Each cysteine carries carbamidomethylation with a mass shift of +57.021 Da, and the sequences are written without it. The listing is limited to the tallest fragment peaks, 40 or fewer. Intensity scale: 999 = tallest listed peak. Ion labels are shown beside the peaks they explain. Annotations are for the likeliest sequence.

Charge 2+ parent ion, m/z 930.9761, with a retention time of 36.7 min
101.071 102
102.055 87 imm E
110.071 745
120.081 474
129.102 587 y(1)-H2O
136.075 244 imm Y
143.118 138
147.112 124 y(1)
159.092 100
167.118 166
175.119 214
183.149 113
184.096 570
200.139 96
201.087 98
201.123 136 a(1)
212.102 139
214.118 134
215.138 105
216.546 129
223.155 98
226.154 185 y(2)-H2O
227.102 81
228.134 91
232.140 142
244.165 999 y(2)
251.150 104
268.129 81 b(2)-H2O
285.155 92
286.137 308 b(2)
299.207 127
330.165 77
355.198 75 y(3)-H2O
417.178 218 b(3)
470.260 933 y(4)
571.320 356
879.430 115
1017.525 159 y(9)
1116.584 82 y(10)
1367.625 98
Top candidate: K(+100.02)GMNTLVGYDLVPEPK 0.90
Monoisotopic mass: 1859.9339 Da
Intensity explained: 47%
Bond coverage: 7 of 15
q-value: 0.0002
Precursor neutral mass: 1859.938 Da
Residues the ladder does not order: K1-G2, N4-L6, G8-V12, P13-E14

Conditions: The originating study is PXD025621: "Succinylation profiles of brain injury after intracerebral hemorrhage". Material from Mus musculus was analysed. The study asks how lysine succinylation of brain proteins changes after intracerebral hemorrhage in mice. Hemorrhage was induced by collagenase injection into the left striatum, with saline-injected sham controls. Brain tissue was taken 3 days later for label-free quantitative succinylproteomics, with three biological replicates per group. Sample conditions: strain: C57BL/6; material: brain tissue; treatment: sham (saline injection); time: 3 days after surgery; extract: succinyllysine-enriched peptides. Protease for the digest: trypsin. Fragmentation by HCD; spectra measured on Q Exactive HF.